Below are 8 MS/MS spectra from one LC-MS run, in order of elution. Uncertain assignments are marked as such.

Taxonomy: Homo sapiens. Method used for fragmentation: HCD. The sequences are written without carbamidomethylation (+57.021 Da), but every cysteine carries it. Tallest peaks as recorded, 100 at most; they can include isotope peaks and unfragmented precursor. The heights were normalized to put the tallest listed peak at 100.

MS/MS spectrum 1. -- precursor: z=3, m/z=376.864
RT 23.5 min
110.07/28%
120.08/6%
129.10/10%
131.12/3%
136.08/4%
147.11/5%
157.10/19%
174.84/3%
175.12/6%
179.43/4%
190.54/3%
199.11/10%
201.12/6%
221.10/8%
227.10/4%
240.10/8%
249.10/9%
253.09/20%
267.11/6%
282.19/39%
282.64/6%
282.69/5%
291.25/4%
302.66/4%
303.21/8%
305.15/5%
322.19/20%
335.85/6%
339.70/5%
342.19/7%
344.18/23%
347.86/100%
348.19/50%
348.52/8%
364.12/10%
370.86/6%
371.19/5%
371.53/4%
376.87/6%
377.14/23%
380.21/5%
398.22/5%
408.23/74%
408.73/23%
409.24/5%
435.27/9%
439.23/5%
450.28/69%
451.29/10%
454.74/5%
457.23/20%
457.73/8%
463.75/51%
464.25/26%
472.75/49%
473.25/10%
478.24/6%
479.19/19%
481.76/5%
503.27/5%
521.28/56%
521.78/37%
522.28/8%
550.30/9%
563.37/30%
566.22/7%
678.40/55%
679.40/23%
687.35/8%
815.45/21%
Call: SPEHDIFRK (0.99)
Chemical formula: C50H77N15O15
Taxon: Homo sapiens
Neutral mass: 1127.570 Da
Order taken from the database: none
Fragment annotation: 147.11 -> y1; 303.21 -> y2; 450.28 -> y3; 563.37 -> y4; 282.19 -> y4 2+; 678.40 -> y5; 339.70 -> y5 2+; 815.45 -> y6; 408.23 -> y6 2+; 472.75 -> y7 2+; 521.28 -> y8 2+; 347.86 -> y8 3+; 566.22 -> b5; 129.10 -> y1-H2O; 463.75 -> y7-H2O 2+; 157.10 -> a2; 370.86 -> parent-H2O 3+; 376.87 -> parent 3+; 199.11 -> int PE-CO; 227.10 -> int PE; 249.10 -> int EH-H2O; 253.09 -> int HD; 267.11 -> int EH; 479.19 -> int PEHD; 110.07 -> H immonium; 120.08 -> F immonium; 282.69 -> y4 2+ isotope; 348.19 -> y8 3+ isotope; 348.52 -> y8 3+ 2nd isotope; 371.19 -> parent-H2O 3+ isotope; 408.73 -> y6 2+ isotope; 451.29 -> y3 isotope; 464.25 -> y7-H2O 2+ isotope; 473.25 -> y7 2+ isotope; 521.78 -> y8 2+ isotope; 522.28 -> y8 2+ 2nd isotope; 679.40 -> y5 isotope

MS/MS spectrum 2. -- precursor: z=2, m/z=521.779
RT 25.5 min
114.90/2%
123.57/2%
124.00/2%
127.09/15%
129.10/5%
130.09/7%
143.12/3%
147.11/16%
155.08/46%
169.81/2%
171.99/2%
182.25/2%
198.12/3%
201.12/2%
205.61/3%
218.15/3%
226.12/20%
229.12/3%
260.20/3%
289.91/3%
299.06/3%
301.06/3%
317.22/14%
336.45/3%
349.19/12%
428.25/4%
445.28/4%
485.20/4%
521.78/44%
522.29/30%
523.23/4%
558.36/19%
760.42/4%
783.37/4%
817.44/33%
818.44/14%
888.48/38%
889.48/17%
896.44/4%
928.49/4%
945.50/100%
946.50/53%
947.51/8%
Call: PGAGSDLQGIK (0.99)
Chemical formula: C44H75N13O16
Taxon: Homo sapiens
Neutral mass: 1041.543 Da
Order taken from the database: S5-D6
Fragment annotation: 147.11 -> y1; 260.20 -> y2; 317.22 -> y3; 445.28 -> y4; 558.36 -> y5; 760.42 -> y7; 817.44 -> y8; 888.48 -> y9; 945.50 -> y10; 155.08 -> b2; 226.12 -> b3; 485.20 -> b6; 783.37 -> b9; 896.44 -> b10; 129.10 -> y1-H2O; 130.09 -> y1-NH3; 428.25 -> y4-NH3; 127.09 -> a2; 198.12 -> a3; 521.78 -> parent 2+; 201.12 -> int DL-CO; 229.12 -> int DL; 522.29 -> parent 2+ isotope; 818.44 -> y8 isotope; 889.48 -> y9 isotope; 946.50 -> y10 isotope; 947.51 -> y10 2nd isotope

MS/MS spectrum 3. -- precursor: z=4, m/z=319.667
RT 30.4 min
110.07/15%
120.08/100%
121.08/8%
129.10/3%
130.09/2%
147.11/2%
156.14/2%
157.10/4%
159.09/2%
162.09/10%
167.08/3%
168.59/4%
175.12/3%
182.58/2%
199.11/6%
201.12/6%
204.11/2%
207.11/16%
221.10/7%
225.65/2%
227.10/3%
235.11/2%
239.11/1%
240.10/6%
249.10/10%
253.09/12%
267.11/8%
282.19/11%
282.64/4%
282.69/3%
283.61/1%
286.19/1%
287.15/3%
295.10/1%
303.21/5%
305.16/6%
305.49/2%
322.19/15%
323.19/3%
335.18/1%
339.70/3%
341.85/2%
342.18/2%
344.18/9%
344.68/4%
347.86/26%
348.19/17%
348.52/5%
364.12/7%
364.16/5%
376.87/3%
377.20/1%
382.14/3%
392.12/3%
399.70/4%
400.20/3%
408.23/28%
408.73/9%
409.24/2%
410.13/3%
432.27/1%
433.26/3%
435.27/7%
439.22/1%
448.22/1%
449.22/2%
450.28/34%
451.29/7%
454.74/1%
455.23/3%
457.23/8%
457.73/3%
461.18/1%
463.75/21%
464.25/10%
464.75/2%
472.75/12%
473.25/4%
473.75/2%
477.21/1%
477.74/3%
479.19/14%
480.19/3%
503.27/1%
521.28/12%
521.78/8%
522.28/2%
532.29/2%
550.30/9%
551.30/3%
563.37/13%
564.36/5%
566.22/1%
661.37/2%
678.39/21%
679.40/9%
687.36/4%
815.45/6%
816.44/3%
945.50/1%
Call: FSPEHDIFRK (0.99)
Chemical formula: C59H86N16O16
Taxon: Homo sapiens
Neutral mass: 1274.639 Da
Order taken from the database: none
Fragment annotation: 147.11 -> y1; 303.21 -> y2; 450.28 -> y3; 225.65 -> y3 2+; 563.37 -> y4; 282.19 -> y4 2+; 678.39 -> y5; 339.70 -> y5 2+; 815.45 -> y6; 408.23 -> y6 2+; 472.75 -> y7 2+; 521.28 -> y8 2+; 347.86 -> y8 3+; 376.87 -> y9 3+; 235.11 -> b2; 129.10 -> y1-H2O; 130.09 -> y1-NH3; 286.19 -> y2-NH3; 432.27 -> y3-H2O; 433.26 -> y3-NH3; 661.37 -> y5-NH3; 463.75 -> y7-H2O 2+; 207.11 -> a2; 199.11 -> int PE-CO; 227.10 -> int PE; 239.11 -> int EH-CO; 249.10 -> int EH-H2O; 253.09 -> int HD; 267.11 -> int EH; 364.12 -> int EHD-H2O; 364.16 -> int PEH; 382.14 -> int EHD; 479.19 -> int PEHD; 532.29 -> int DIFR; 110.07 -> H immonium; 120.08 -> F immonium; 121.08 -> F immonium isotope; 282.69 -> y4 2+ isotope; 348.19 -> y8 3+ isotope; 348.52 -> y8 3+ 2nd isotope; 377.20 -> y9 3+ isotope; 408.73 -> y6 2+ isotope; 409.24 -> y6 2+ 2nd isotope; 451.29 -> y3 isotope; 464.25 -> y7-H2O 2+ isotope; 464.75 -> y7-H2O 2+ 2nd isotope; 473.25 -> y7 2+ isotope; 473.75 -> y7 2+ 2nd isotope; 480.19 -> int PEHD isotope; 521.78 -> y8 2+ isotope; 522.28 -> y8 2+ 2nd isotope; 679.40 -> y5 isotope

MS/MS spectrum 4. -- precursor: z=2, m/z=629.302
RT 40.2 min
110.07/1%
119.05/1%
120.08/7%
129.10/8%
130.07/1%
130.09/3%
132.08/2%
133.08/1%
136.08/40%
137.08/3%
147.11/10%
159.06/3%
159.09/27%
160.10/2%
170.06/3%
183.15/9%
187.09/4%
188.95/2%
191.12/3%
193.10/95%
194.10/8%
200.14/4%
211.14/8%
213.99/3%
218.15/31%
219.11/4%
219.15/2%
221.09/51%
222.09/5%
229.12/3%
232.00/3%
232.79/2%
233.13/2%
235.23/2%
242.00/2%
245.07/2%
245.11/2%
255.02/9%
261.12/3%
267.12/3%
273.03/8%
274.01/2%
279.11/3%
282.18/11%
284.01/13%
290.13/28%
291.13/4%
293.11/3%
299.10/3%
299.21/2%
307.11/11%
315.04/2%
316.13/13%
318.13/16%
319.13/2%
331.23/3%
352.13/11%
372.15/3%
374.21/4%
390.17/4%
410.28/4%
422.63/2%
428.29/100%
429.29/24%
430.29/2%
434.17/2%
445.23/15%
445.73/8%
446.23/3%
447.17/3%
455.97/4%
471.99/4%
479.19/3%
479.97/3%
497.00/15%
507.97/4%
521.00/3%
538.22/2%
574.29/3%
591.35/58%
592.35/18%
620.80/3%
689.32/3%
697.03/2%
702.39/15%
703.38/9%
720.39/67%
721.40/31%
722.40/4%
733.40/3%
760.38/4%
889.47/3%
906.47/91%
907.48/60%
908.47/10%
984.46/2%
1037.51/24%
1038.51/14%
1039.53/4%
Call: GYMWEYPIAK (0.99)
Chemical formula: C61H84N12O15S
Taxon: Homo sapiens
Neutral mass: 1256.589 Da
Order taken from the database: G1-Y2
Fragment annotation: 147.11 -> y1; 218.15 -> y2; 331.23 -> y3; 428.29 -> y4; 591.35 -> y5; 720.39 -> y6; 906.47 -> y7; 1037.51 -> y8; 221.09 -> b2; 352.13 -> b3; 538.22 -> b4; 129.10 -> y1-H2O; 130.09 -> y1-NH3; 200.14 -> y2-H2O; 410.28 -> y4-H2O; 702.39 -> y6-H2O; 445.23 -> y7-NH3 2+; 193.10 -> a2; 183.15 -> int PI-CO; 211.14 -> int PI; 233.13 -> int YP-CO; 261.12 -> int YP; 282.18 -> int PIA; 290.13 -> int MW-CO; 293.11 -> int EY; 316.13 -> int WE; 318.13 -> int MW; 372.15 -> int EYP-H2O; 374.21 -> int YPI; 390.17 -> int EYP; 447.17 -> int MWE; 479.19 -> int WEY; 136.08 -> Y immonium; 159.09 -> W immonium; 137.08 -> Y immonium isotope; 160.10 -> W immonium isotope; 194.10 -> a2 isotope; 219.15 -> y2 isotope; 222.09 -> b2 isotope; 291.13 -> int MW-CO isotope; 319.13 -> int MW isotope; 429.29 -> y4 isotope; 430.29 -> y4 2nd isotope; 445.73 -> y7-NH3 2+ isotope; 446.23 -> y7-NH3 2+ 2nd isotope; 592.35 -> y5 isotope; 721.40 -> y6 isotope; 722.40 -> y6 2nd isotope; 907.48 -> y7 isotope; 1038.51 -> y8 isotope

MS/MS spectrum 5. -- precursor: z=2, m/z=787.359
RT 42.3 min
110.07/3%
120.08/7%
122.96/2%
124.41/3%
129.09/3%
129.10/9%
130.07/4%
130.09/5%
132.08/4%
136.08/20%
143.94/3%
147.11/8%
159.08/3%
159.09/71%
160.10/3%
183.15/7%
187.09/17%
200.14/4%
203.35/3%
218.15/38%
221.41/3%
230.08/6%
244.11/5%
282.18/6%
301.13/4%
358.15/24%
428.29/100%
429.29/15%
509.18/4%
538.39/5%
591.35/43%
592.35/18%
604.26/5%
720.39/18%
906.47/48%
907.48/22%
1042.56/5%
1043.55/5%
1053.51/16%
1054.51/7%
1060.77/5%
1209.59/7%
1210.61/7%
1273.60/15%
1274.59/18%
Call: GGWGYM[Oxidation]WEYPIAK (0.99)
Chemical formula: C76H100N16O19S
Taxon: Homo sapiens
Neutral mass: 1572.703 Da
Order taken from the database: G1-W3, P10-I11
Fragment annotation: 147.11 -> y1; 218.15 -> y2; 428.29 -> y4; 591.35 -> y5; 720.39 -> y6; 906.47 -> y7; 1053.51 -> y8; 1273.60 -> y10; 301.13 -> b3; 358.15 -> b4; 129.10 -> y1-H2O; 130.09 -> y1-NH3; 200.14 -> y2-H2O; 244.11 -> int GW; 282.18 -> int PIA; 136.08 -> Y immonium; 159.09 -> W immonium; 160.10 -> W immonium isotope; 429.29 -> y4 isotope; 592.35 -> y5 isotope; 907.48 -> y7 isotope; 1054.51 -> y8 isotope

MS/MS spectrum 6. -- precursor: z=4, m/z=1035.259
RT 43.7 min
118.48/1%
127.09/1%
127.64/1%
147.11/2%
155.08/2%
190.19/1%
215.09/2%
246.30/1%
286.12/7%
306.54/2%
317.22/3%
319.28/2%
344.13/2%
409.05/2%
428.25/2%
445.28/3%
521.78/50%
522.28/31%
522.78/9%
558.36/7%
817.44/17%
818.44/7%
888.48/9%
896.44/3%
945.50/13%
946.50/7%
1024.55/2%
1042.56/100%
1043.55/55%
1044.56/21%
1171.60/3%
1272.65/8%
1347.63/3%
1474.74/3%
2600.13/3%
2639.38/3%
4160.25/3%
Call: NHGSEEQIKHFIPQM[Oxidation]TAGKCIGAIAMTEPGAGSDLQGIK (0.70); alternatively NHGSEEQIKHFIPQMTAGKCIGAIAM[Oxidation]TEPGAGSDLQGIK (0.15)
The doubt is over which residue is modified.
Taxon: Homo sapiens
Neutral mass: 4137.007 Da
Fragment annotation for the leading candidate: 147.11 -> y1; 317.22 -> y3; 445.28 -> y4; 558.36 -> y5; 817.44 -> y8; 888.48 -> y9; 945.50 -> y10; 1042.56 -> y11; 521.78 -> y11 2+; 1171.60 -> y12; 1272.65 -> y13; 1474.74 -> y15; 428.25 -> y4-NH3; 1024.55 -> y11-H2O; 127.09 -> int PG-CO; 155.08 -> int PG; 522.28 -> y11 2+ isotope; 522.78 -> y11 2+ 2nd isotope; 946.50 -> y10 isotope; 1043.55 -> y11 isotope; 1044.56 -> y11 2nd isotope

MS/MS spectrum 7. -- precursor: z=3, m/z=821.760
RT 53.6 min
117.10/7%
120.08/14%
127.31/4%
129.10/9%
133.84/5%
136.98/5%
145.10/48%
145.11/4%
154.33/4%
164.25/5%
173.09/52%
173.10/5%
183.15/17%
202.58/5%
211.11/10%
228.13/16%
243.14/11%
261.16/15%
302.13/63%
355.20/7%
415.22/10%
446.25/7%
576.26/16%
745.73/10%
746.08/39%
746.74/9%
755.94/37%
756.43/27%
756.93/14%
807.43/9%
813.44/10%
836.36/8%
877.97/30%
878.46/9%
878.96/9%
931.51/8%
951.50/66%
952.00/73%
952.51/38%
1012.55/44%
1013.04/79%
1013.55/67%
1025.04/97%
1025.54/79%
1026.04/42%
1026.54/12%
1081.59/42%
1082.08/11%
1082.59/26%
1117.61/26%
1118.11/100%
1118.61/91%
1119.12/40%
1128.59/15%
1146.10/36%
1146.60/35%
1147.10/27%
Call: TAELFFEDIRLPASALLGEENK (0.90)
Chemical formula: C111H175N27O36
Taxon: Homo sapiens
Neutral mass: 2462.258 Da
Order taken from the database: T1-A2, E7-D8, I9-L11, P12-L17, G18-E20, N21-K22
Fragment annotation: 261.16 -> y2; 576.26 -> y5; 1128.59 -> y11; 755.94 -> y14 2+; 877.97 -> y16 2+; 951.50 -> y17 2+; 1025.04 -> y18 2+; 1081.59 -> y19 2+; 1146.10 -> y20 2+; 173.09 -> b2; 302.13 -> b3; 415.22 -> b4; 129.10 -> y1-H2O; 145.10 -> a2; 243.14 -> int EL; 120.08 -> F immonium; 878.46 -> y16 2+ isotope; 878.96 -> y16 2+ 2nd isotope; 952.00 -> y17 2+ isotope; 952.51 -> y17 2+ 2nd isotope; 1025.54 -> y18 2+ isotope; 1026.04 -> y18 2+ 2nd isotope; 1026.54 -> y18 2+ 3rd isotope; 1146.60 -> y20 2+ isotope; 1147.10 -> y20 2+ 2nd isotope

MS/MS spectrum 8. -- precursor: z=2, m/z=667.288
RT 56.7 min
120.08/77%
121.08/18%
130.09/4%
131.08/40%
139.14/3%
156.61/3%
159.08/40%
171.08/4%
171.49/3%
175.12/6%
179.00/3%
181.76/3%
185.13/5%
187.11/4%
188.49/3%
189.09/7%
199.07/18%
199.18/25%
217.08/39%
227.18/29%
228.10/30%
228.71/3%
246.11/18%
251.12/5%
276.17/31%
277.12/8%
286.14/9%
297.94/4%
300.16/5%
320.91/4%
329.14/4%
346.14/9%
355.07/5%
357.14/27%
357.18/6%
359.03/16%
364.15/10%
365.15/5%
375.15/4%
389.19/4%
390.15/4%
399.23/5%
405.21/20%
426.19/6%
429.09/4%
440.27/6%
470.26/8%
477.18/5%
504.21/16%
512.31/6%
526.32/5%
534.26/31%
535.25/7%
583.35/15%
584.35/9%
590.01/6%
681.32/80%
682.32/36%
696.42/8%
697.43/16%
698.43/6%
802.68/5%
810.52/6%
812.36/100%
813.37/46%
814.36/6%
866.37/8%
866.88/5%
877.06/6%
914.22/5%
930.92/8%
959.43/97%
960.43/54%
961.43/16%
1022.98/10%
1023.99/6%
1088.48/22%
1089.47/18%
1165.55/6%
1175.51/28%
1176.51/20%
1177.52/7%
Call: SASEFMFEETR (0.99)
Chemical formula: C57H84N14O21S
Taxon: Homo sapiens
Neutral mass: 1332.561 Da
Order taken from the database: S1-A2
Fragment annotation: 175.12 -> y1; 276.17 -> y2; 405.21 -> y3; 534.26 -> y4; 681.32 -> y5; 812.36 -> y6; 959.43 -> y7; 1088.48 -> y8; 1175.51 -> y9; 159.08 -> b2; 246.11 -> b3; 375.15 -> b4; 228.10 -> b3-H2O; 357.14 -> b4-H2O; 504.21 -> b5-H2O; 131.08 -> a2; 189.09 -> int SE-CO; 199.07 -> int SE-H2O; 217.08 -> int SE; 277.12 -> int EF; 346.14 -> int SEF-H2O; 364.15 -> int SEF; 120.08 -> F immonium; 121.08 -> F immonium isotope; 365.15 -> int SEF isotope; 682.32 -> y5 isotope; 813.37 -> y6 isotope; 814.36 -> y6 2nd isotope; 960.43 -> y7 isotope; 961.43 -> y7 2nd isotope; 1089.47 -> y8 isotope; 1176.51 -> y9 isotope; 1177.52 -> y9 2nd isotope